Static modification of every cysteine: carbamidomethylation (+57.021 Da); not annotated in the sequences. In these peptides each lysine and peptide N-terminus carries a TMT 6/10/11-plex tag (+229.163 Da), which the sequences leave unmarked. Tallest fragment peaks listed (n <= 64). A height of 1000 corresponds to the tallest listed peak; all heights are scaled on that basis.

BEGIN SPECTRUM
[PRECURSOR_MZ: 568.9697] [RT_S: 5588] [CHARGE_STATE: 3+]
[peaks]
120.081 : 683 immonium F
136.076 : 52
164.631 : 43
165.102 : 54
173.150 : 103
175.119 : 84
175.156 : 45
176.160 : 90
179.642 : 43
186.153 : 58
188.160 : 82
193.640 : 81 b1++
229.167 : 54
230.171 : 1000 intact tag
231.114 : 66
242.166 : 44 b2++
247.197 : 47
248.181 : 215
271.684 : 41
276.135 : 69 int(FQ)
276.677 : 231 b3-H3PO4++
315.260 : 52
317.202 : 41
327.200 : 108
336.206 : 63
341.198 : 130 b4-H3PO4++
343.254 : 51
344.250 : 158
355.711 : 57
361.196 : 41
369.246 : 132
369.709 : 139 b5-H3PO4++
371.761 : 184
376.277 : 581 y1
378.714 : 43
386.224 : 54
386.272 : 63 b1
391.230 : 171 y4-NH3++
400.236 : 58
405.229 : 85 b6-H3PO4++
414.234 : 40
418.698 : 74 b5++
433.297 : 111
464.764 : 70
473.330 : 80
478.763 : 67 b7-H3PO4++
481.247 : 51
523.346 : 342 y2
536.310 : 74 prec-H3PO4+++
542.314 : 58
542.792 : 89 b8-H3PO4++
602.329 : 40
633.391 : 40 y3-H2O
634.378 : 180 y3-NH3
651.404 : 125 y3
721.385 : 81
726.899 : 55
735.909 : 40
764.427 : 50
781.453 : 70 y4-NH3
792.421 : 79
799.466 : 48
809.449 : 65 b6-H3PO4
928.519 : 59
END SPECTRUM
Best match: RPS[+79.9663]EGAFQFK
Certainty: 99%
Modifications: phosphorylation on S3
Elemental formula: C69[13C]8H120N17[15N]2O22P
Share of listed intensity explained: 60%
Cleavages seen: 6 of 9
Species: Mus musculus

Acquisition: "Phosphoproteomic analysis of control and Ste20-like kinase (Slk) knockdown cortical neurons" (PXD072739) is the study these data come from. The sample was prepared from Mus musculus. Conditions of this sample: material: cultured cortical neurons; time: 14-15 days in vitro; medium: Basal Medium Eagle with B-27, FBS, glucose, L-glutamine; extract: phosphopeptide enrichment; mixed conditions: control vector (channels 126-128C) and Slk knockdown shRNA (channels 129N-131). Digestion enzyme: trypsin. Instrument: Q Exactive (fragmentation by HCD).